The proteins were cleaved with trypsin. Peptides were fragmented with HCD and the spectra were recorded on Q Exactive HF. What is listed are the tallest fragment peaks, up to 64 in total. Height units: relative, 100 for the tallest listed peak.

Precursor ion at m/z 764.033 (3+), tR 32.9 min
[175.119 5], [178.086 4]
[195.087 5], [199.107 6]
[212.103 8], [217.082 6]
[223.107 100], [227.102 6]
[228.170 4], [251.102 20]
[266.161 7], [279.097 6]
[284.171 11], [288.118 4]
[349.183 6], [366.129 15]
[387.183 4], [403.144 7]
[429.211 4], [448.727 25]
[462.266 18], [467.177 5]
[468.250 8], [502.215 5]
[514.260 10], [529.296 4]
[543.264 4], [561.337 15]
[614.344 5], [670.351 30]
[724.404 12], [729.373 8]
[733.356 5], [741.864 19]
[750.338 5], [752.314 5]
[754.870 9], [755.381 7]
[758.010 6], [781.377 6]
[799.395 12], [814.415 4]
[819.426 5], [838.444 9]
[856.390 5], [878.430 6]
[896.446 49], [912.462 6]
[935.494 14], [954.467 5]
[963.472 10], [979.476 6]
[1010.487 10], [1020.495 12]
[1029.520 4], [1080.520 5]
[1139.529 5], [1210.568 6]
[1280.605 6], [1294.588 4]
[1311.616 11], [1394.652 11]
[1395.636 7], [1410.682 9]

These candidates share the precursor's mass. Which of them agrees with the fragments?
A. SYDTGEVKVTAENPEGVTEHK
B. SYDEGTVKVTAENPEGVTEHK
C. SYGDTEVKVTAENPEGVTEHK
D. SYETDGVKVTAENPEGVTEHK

A. b and y ions that find a matching peak: 22 for A, 20 for B, 19 for C and 19 for D.

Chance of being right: 99%
Peak identities: 199.107 = int(PE-CO), 212.103 = int(NP), 217.082 = int(DT), 223.107 = a(2), 227.102 = int(PE), 228.170 = int(VK), 251.102 = b(2), 266.161 = y(2)-H2O, 279.097 = int(YD), 284.171 = y(2), 288.118 = int(TGE), 366.129 = b(3), 403.144 = int(DTGE), 448.727 = y(8)²⁺, 467.177 = b(4), 514.260 = y(4), 670.351 = y(6), 752.314 = b(7), 781.377 = y(7)-H2O, 799.395 = y(7), 819.426 = y(15)²⁺, 878.430 = y(8)-H2O, 896.446 = y(8), 912.462 = y(17)²⁺, 954.467 = y(18)-NH3²⁺, 979.476 = b(9), 1010.487 = y(9), 1020.495 = y(19)²⁺, 1080.520 = b(10), 1139.529 = y(10), 1210.568 = y(11), 1280.605 = b(12), 1294.588 = y(12)-NH3, 1311.616 = y(12), 1394.652 = b(13), 1410.682 = y(13)